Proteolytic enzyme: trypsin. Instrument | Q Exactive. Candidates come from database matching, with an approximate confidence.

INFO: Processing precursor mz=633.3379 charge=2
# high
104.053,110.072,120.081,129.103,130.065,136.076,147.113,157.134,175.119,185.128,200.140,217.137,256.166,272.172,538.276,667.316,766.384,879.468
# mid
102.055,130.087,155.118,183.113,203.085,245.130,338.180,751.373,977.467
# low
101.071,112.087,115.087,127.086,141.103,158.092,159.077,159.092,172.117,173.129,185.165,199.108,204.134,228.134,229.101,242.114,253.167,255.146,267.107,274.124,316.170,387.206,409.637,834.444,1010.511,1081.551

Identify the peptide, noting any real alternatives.
LAAMLVEHEPR
Confidence: 0.99

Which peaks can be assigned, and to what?
ion	m/z
Imm-E	102.055
Imm-M	104.053
Imm-H	110.072
Imm-R-NH3	112.087
a2	157.134
y1-NH3	158.092
y1	175.119
b2	185.128
internal AM	203.085
internal ML-CO	217.137
internal ML	245.130
y2-NH3	255.146
b3	256.166
internal EH	267.107
y2	272.172
internal AAM	274.124
internal AML	316.170
b4	387.206
y4	538.276
y5	667.316
y6	766.384
y7	879.468
y8	1010.511
y9	1081.551